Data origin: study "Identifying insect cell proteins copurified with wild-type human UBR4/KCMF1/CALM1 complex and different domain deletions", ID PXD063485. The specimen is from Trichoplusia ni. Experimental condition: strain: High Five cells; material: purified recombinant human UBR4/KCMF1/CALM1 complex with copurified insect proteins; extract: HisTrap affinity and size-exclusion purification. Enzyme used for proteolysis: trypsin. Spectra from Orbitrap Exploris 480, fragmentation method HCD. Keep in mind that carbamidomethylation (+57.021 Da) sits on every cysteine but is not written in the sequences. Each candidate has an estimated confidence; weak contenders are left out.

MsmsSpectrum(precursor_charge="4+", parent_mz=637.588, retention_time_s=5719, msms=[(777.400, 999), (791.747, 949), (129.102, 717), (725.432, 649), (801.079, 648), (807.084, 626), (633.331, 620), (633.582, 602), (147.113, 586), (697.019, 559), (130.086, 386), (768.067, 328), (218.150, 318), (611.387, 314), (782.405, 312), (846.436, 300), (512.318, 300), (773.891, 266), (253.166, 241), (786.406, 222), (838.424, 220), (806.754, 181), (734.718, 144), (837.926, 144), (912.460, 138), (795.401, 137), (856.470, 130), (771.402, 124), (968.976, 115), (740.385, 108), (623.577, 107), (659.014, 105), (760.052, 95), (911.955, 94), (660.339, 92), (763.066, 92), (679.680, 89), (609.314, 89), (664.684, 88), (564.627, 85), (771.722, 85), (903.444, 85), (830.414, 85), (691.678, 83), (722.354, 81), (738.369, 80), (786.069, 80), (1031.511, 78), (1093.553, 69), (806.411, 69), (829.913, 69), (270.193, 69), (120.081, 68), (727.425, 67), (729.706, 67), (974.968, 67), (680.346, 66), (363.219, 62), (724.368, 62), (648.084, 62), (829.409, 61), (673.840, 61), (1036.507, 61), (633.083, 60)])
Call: LRLEVNMQAMRAQFERDLQAK, probability 99%
Modifications: none
Molecular formula: C108H183N35O32S2
Theoretical neutral mass: 2546.3210 Da
Explained intensity: 70%
Bond coverage: 13 of 20
Protein: Myosin heavy chain, non-muscle isoform X1 (LOC113492215, A0A7E5VAS2)
Protein positions: 1560-1580
Neutral mass: 2546.323 Da
Order not fixed by the main ion series: A9-Q13, F14-D17
Marked peaks:
777.400 → b19^3
129.102 → y1-H2O
725.432 → b6
801.079 → b20^3
633.331 → prec-NH3^4
633.582 → prec-NH3^4 iso1
147.113 → y1
697.019 → b17^3
130.086 → y1-NH3
218.150 → y2
611.387 → b5
782.405 → y13^2
846.436 → y14^2
512.318 → b4
773.891 → y13-NH3^2
253.166 → b2-NH3
838.424 → y14-NH3^2 iso1
734.718 → b18^3
837.926 → y14-NH3^2
912.460 → y15^2 iso1
856.470 → b7
771.402 → b13^2
968.976 → y16^2
760.052 → y19^3
911.955 → y15^2
609.314 → y20^4
564.627 → y14^3
903.444 → y15-NH3^2
722.354 → y18^3
738.369 → y12-NH3^2
270.193 → b2
120.081 → Imm-F
363.219 → b6^2
1036.507 → b17-NH3^2
633.083 → prec-H2O^4